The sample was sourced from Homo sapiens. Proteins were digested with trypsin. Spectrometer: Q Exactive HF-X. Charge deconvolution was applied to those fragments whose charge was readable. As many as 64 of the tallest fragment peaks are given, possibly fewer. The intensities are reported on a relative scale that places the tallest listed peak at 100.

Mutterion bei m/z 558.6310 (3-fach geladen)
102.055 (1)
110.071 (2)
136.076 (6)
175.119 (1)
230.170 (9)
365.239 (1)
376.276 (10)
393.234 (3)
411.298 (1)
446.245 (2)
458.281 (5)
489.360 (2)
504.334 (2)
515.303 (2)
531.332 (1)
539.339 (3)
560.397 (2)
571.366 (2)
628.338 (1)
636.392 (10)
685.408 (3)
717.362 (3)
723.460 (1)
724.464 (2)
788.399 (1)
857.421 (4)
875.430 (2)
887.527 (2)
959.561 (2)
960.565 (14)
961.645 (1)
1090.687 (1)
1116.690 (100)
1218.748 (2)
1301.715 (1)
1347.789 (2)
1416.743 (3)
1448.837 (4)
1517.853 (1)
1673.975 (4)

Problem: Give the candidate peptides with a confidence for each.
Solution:
1. (+229.16)-GIDSDASYPYK(+229.16) 0.99

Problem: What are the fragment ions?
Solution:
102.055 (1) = unknown
110.071 (2) = unknown
136.076 (6) = imm Y
175.119 (1) = unknown
230.170 (9) = intact tag
365.239 (1) = unknown
376.276 (10) = y1
393.234 (3) = unknown
411.298 (1) = unknown
446.245 (2) = unknown
458.281 (5) = unknown
489.360 (2) = unknown
504.334 (2) = unknown
515.303 (2) = b3
531.332 (1) = unknown
539.339 (3) = y2
560.397 (2) = unknown
571.366 (2) = unknown
628.338 (1) = unknown
636.392 (10) = y3
685.408 (3) = unknown
717.362 (3) = b5
723.460 (1) = unknown
724.464 (2) = unknown
788.399 (1) = b6
857.421 (4) = b7-H2O
875.430 (2) = b7
887.527 (2) = unknown
959.561 (2) = unknown
960.565 (14) = unknown
961.645 (1) = unknown
1090.687 (1) = unknown
1116.690 (100) = unknown
1218.748 (2) = unknown
1301.715 (1) = unknown
1347.789 (2) = unknown
1416.743 (3) = unknown
1448.837 (4) = unknown
1517.853 (1) = unknown
1673.975 (4) = unknown

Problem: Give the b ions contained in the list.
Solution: b3, b5, b6 and b7.

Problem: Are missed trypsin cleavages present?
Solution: Missed sites: 0.

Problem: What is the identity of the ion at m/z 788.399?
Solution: m/z 788.399 is assigned as b6, that is, the first 6 residues (GIDSDA), charge 1+.